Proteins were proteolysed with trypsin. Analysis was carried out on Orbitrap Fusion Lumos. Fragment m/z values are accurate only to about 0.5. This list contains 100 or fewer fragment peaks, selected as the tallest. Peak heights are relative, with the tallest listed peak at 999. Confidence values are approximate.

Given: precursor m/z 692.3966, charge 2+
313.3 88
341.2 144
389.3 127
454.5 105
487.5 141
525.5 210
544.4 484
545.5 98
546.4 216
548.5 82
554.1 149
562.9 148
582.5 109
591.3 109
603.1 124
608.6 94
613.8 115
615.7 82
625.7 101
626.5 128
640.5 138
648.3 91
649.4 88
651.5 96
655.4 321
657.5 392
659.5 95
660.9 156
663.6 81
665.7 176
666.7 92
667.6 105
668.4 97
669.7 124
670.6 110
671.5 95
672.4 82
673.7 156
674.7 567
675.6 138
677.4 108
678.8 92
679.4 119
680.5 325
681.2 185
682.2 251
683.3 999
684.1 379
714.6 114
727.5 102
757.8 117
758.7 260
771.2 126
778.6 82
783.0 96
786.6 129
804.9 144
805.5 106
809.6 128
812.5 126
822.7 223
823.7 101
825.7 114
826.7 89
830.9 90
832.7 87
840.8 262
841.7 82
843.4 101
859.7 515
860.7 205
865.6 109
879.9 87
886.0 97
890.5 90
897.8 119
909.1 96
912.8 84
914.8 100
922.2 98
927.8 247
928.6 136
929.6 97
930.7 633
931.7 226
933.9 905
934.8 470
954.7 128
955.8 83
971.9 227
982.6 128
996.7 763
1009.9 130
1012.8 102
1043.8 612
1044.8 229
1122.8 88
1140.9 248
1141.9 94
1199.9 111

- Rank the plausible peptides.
  #1 AIGVLATTLGDQPK, probability 99%

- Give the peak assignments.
  487.5 is y4; 544.4 is y5 +G; 657.5 is y6 +L; 758.7 is y7 +T; 859.7 is y8 +T; 930.7 is y9 +A; 1043.8 is y10 +L; 1199.9 is y12 +GV; 454.5 is b5; 525.5 is b6 +A; 626.5 is b7 +T; 897.8 is b10 +TLG; 1012.8 is b11 +D; 1140.9 is b12 +Q; 640.5 is y6-NH3; 608.6 is b7-H2O; 822.7 is b9-H2O; 1122.8 is b12-H2O; 683.3 is precursor-H2O^2; 545.5 is y5 13C; 823.7 is b9-H2O 13C; 860.7 is y8 13C; 931.7 is y9 13C; 1044.8 is y10 13C; 1141.9 is b12 13C